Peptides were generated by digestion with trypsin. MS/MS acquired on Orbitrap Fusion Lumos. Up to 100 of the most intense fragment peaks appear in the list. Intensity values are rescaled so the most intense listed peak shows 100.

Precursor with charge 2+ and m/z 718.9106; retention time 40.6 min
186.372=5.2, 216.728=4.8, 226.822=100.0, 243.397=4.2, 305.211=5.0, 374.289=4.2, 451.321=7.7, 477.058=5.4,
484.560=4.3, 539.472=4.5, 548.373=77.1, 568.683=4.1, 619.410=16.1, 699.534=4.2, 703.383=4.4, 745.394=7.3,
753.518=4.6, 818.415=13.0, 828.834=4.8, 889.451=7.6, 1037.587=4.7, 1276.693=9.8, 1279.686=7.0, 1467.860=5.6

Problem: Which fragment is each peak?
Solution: 451.321 [y1]; 548.373 [y2]; 619.410 [y3]; 703.383 [b3]; 818.415 [b4]; 889.451 [b5]

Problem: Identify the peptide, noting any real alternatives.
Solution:
* [TMTpro]-FNHDAPK[TMTpro] - 95%

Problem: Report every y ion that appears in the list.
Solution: y1, y2 and y3.

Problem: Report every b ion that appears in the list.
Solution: b3, b4 and b5.